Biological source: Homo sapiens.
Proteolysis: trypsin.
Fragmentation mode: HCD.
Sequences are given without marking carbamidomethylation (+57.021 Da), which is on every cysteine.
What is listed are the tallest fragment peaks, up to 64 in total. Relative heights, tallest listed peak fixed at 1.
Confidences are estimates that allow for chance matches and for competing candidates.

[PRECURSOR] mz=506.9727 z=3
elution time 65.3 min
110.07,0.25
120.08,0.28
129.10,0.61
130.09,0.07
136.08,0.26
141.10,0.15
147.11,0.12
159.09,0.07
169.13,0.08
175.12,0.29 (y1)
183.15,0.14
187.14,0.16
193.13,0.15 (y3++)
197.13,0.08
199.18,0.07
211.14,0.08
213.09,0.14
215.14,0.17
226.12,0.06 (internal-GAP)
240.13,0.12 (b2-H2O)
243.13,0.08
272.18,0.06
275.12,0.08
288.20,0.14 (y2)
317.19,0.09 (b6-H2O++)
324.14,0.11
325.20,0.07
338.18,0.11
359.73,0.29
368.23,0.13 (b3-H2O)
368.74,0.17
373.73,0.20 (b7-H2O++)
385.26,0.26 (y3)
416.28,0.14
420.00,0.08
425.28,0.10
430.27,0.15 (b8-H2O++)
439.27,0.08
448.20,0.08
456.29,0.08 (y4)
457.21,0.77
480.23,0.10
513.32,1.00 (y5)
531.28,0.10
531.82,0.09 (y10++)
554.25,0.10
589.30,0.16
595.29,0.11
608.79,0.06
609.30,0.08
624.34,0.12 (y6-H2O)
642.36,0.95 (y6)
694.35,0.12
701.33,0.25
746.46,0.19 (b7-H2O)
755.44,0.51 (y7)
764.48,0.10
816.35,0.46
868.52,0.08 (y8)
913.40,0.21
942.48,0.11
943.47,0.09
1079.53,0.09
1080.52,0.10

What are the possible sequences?
EKKAPPLLEGAPLR
Probability: 99%